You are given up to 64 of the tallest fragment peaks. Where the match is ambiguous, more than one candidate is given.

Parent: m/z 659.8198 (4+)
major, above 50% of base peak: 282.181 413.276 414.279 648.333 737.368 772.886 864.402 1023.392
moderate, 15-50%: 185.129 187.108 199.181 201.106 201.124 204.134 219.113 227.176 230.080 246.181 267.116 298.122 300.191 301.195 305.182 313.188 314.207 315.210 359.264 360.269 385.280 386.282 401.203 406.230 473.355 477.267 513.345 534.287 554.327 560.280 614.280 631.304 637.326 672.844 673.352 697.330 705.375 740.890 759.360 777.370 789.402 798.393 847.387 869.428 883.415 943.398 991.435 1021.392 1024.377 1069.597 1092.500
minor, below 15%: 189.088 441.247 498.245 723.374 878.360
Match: ALQQLLHQHGM(ox)AEAPMSENGATTGK
Assignment confidence: 99%
Modifications: oxidation on M11
Molecular formula: C109H178N34O38S2
Precursor mass error: +0.7 ppm
Matched intensity: 39%
Bonds covered: 17 of 24
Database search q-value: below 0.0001
Protein: Uncharacterized protein (LMXM_31_0360, E9B2F7)
Position in protein: 251-275
Organism: Leishmania mexicana
Measured neutral mass: 2635.250 Da
Fragment assignments: b2 at 185.129, y2-NH3 at 187.108, y2 at 204.134, y3 at 305.182, b3 at 313.188, y4 at 406.230, b4 at 441.247, y5 at 477.267, y6 at 534.287, b5 at 554.327, y7-NH3 at 631.304, b11 2+ at 637.326, y7 at 648.333, b12 2+ at 672.844, b12 2+ M+1 at 673.352, b13 2+ at 737.368, y8-H2O at 759.360, b14 2+ at 772.886, y8 at 777.370, y9-NH3 at 847.387, y9 at 864.402, b9 at 1069.597, y11 at 1092.500

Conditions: Origin (species): Leishmania mexicana MHOM/GT/2001/U1103. The sample: strain: MHOM/GT/2001/U1103 Cas9 T7; material: flagellar skeletons (axonemes) of promastigotes; genotype: parental (Cas9 T7); extract: detergent- and salt-insoluble flagellar skeleton fraction. Peptides were produced with trypsin as the protease. MS instrument: Q Exactive | fragmentation: HCD.